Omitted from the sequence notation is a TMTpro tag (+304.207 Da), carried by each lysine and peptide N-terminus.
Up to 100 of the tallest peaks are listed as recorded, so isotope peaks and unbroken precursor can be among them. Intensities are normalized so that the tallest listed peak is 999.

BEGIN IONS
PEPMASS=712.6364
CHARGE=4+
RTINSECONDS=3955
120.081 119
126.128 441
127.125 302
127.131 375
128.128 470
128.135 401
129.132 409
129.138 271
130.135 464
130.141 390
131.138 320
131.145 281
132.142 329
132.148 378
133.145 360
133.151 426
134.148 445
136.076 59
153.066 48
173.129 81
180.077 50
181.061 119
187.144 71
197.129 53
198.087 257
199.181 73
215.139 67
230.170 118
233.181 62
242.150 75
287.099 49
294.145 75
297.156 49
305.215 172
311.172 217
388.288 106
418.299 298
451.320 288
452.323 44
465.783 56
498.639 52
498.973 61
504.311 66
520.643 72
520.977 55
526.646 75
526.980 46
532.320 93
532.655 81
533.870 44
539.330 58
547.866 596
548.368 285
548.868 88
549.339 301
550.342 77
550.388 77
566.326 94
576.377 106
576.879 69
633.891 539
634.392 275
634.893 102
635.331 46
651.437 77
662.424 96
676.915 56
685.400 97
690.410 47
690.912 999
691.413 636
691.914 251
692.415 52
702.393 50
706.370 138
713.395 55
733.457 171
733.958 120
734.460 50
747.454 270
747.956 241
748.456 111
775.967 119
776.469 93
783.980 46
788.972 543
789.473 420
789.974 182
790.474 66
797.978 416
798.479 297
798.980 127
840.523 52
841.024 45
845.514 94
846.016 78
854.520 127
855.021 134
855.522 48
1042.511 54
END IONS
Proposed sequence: MSQEEVNVFRLEMEGITVK (90%)
Mods: only the fixed ones
Formula: C112[13C]14H209N27[15N]4O38S2
Calculated monoisotopic mass: 2846.5167 Da
Matched intensity: 37%
Bond coverage: 4 of 18
From protein: Probable ATP-dependent RNA helicase DDX46 (DDX46, Q7L014)
Residues: 345-363
Species: Homo sapiens
Annotated peaks: 451.32 (y1); 550.39 (y2); 651.44 (y3); 1042.51 (b15^2); 120.08 (immonium F); 305.22 (intact tag); 126.13 (reporter); 127.13 (reporter); 127.13 (reporter); 128.13 (reporter); 128.14 (reporter); 129.13 (reporter); 129.14 (reporter); 130.14 (reporter); 130.14 (reporter); 131.14 (reporter); 131.15 (reporter); 132.14 (reporter); 132.15 (reporter); 133.15 (reporter); 133.15 (reporter); 134.15 (reporter); 452.32 (y1 iso1)

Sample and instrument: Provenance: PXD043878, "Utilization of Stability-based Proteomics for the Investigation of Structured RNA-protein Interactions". Organism: Homo sapiens. Experimental condition: strain: LNCaP; material: nuclear lysate. The protein sample was treated with trypsin for digestion. The fragmentation method was HCD, and the measurements were made on Orbitrap Exploris 480.